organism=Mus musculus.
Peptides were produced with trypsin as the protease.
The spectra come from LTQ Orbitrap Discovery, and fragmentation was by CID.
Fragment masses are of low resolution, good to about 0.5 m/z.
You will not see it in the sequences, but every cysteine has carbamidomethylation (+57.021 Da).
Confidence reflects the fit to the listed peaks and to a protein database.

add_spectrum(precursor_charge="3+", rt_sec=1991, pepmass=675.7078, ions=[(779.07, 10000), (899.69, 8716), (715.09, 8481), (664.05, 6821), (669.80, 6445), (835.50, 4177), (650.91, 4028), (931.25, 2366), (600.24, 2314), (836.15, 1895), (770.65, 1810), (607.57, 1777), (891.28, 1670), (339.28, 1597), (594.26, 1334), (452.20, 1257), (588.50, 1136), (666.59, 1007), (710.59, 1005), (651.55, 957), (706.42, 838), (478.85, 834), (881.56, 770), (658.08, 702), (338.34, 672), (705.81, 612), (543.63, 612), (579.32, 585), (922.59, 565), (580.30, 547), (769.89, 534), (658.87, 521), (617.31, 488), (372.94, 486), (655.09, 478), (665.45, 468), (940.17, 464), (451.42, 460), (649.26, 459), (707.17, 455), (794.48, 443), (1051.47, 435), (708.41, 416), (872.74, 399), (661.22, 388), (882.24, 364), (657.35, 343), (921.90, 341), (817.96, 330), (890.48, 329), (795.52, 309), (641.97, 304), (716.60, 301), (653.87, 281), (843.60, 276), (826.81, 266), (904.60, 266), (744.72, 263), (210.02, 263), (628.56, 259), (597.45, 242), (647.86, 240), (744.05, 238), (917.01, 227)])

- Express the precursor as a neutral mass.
  Computed: 2024.102 Da. Method: (m/z − 1.00728) × 3.

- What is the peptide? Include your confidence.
  1. QVQLQQSGAELVRPGTSVK (prob. 99%)

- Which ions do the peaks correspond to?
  [(339.28, "b3-NH3"), (452.20, "b4-NH3"), (478.85, "y9²⁺"), (588.50, "y6"), (597.45, "b5"), (600.24, "y17³⁺"), (607.57, "y12²⁺"), (650.91, "y13²⁺"), (669.80, "precursor-H2O³⁺"), (710.59, "b13-H2O²⁺"), (715.09, "y14²⁺"), (779.07, "y15²⁺"), (794.48, "b7-H2O"), (835.50, "y16²⁺"), (843.60, "y8"), (899.69, "y17²⁺"), (931.25, "b18-H2O²⁺")]

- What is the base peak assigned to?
  At m/z 779.07 the ion is y15²⁺, which denotes the last 15 residues (QQSGAELVRPGTSVK), charge 2+.

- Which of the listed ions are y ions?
  y6, y8, y9, y12, y13, y14, y15, y16 and y17.

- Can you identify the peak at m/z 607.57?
  The signal at m/z 607.57 corresponds to y12²⁺, namely the last 12 residues (GAELVRPGTSVK), charge 2+.